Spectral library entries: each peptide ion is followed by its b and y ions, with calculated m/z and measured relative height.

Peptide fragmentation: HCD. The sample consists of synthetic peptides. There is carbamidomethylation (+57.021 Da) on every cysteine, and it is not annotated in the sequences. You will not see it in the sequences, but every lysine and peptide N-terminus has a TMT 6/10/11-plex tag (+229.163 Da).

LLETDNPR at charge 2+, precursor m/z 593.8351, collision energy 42
175.119 130 y1
272.172 182 y2
343.254 999 b1
386.215 558 y3
456.338 714 b2
501.242 104 y4
585.381 480 b3
602.289 246 y5
731.332 143 y6
844.416 350 y7

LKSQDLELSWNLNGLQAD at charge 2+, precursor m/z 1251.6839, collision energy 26
134.045 20 y1
333.140 140 y3
343.254 30 b1
446.225 30 y4
503.246 40 y5
617.289 140 y6
700.512 80 b2
730.373 110 y7
736.940 70 b9 2+
787.544 30 b3
829.980 40 b10 2+
844.416 110 y8
887.001 350 b11 2+
915.603 50 b4
943.543 549 b12 2+
1000.565 589 b13 2+
1029.075 509 b14 2+
1085.617 779 b15 2+
1117.527 80 y10
1143.714 90 b6
1149.646 999 b16 2+
1185.165 639 b17 2+
1230.611 40 y11
1272.756 180 b7
1385.840 280 b8
1472.872 130 b9
1658.952 60 b10
1772.995 40 b11
1886.079 40 b12

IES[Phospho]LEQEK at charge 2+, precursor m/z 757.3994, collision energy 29
343.254 789 b1
376.276 999 y1
472.297 879 b2
505.318 360 y2
633.377 579 y3
762.419 470 y4
875.504 519 y5
881.422 170 b5
1009.480 80 b6
1042.502 110 y6
1138.523 100 b7
1171.545 50 y7

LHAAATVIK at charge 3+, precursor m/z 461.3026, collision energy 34
240.660 450 b2 2+
245.184 20 y2 2+
276.179 679 b3 2+
311.697 739 b4 2+
343.254 100 b1
347.216 390 b5 2+
376.276 679 y1
397.740 120 b6 2+
447.274 10 b7 2+
480.313 360 b2
489.360 999 y2
551.350 140 b3
588.428 230 y3
622.387 130 b4
689.476 140 y4
693.424 90 b5
760.513 80 y5
794.472 40 b6
831.550 20 y6

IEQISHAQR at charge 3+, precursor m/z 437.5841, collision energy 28
175.119 120 y1
256.140 420 y4 2+
299.656 290 y5 2+
303.178 100 y2
343.254 100 b1
356.198 70 y6 2+
374.215 500 y3
469.269 100 b6 2+
472.297 420 b2
511.274 609 y4
568.817 40 b8 2+
598.306 759 y5
600.355 999 b3
711.390 60 y6
713.440 240 b4
800.472 200 b5

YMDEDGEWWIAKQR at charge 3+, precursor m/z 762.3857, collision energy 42
175.119 869 y1
303.178 240 y2
366.240 200 y4 2+
393.234 809 b1
422.782 140 y5 2+
515.822 100 y6 2+
524.274 330 b2
608.861 210 y7 2+
639.301 999 b3
660.435 140 y3
701.893 200 y9 2+
731.473 420 y4
768.344 260 b4
823.928 70 y11 2+
844.557 320 y5
883.370 559 b5
940.392 260 b6
946.962 60 y13 2+
1030.636 260 y6
1069.435 609 b7
1216.715 100 y7
1255.514 120 b8